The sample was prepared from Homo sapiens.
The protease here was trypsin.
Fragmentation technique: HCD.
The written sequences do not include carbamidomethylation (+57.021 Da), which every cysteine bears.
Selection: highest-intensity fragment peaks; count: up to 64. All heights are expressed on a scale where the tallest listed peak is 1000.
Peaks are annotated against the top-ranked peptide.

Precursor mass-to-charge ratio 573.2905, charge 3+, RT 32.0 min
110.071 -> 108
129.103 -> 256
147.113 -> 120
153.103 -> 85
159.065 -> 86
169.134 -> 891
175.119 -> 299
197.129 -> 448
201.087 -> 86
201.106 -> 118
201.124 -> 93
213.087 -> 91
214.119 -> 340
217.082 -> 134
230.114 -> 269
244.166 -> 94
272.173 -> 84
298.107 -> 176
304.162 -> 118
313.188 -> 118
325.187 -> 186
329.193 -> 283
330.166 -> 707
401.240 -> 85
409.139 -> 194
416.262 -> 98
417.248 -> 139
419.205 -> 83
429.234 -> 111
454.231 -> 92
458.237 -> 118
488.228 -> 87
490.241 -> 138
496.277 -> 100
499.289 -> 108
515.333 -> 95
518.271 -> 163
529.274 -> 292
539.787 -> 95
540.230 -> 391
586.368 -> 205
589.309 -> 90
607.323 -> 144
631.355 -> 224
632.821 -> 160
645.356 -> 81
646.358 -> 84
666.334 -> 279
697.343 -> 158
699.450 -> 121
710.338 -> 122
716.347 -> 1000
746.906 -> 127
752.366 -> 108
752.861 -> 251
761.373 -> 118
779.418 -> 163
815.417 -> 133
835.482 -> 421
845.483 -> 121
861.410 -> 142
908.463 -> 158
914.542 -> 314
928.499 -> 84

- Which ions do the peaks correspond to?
  175.12: y1, 272.17: y2, 329.19: y3, 458.24: y4, 529.27: y5, 666.33: y6, 779.42: y7, 908.46: y8, 539.79: y10^2+, 632.82: y12^2+, 697.34: y13^2+, 761.37: y14^2+, 197.13: b2, 325.19: b3, 454.23: b4, 752.37: y14-18^2+, 752.86: y14-17^2+, 169.13: a2, 110.07: H immonium

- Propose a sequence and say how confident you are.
  PVQEGEGLELHAEGPR
Confidence: 99%

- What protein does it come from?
  Obscurin-like protein 1 (OBSL1, O75147), residues 1212 to 1227.

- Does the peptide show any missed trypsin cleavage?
  None.

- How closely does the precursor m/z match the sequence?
  The calculated value is m/z 573.2883, and the resulting error is +3.8 ppm.

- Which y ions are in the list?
  y1, y2, y3, y4, y5, y6, y7, y8, y10, y12, y13 and y14.